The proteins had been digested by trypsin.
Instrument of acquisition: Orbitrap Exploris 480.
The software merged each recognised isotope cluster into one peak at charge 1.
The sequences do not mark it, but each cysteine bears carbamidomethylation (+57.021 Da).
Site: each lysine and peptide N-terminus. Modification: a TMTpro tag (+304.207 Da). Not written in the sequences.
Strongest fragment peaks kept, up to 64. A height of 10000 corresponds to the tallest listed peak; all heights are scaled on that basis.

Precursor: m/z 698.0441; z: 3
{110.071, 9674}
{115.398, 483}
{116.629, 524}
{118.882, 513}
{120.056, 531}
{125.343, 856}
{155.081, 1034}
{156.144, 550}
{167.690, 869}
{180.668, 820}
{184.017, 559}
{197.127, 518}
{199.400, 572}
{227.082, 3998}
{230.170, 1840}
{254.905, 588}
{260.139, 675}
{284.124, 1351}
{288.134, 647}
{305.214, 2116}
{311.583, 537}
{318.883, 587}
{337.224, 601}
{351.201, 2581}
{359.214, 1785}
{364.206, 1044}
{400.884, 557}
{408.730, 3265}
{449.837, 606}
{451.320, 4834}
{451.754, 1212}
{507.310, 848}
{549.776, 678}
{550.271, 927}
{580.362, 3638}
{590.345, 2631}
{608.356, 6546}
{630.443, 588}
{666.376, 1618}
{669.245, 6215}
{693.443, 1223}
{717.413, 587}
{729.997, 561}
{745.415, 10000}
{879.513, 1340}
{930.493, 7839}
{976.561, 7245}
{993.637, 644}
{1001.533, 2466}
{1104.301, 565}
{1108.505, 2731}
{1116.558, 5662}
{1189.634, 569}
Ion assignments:
y1 451.32
y2 580.36
y3 693.44
y5 879.51
y6 976.56
b2 507.31
b3 608.36
b4 745.42
b5(2+) 408.73
b6 930.49
b7 1001.53
b8 1116.56
b3-18 590.35
b4-18(2+) 364.21
b8-18(2+) 549.78
b8-17(2+) 550.27
PG internal 155.08
ADP internal 284.12
immonium H 110.07
tag ion 305.21
Peptide matches:
  TTTHANADPGELEK | 0.99
Mods: only the fixed ones; Monoisotopic mass: 2091.1093 Da; Mass error: +0.5 ppm; Bond coverage: 11 of 13; Measured neutral mass: 2091.110 Da; Peptide ends: one end was not made by the enzyme; Stretches of unproven order: T1-T2, G10-E11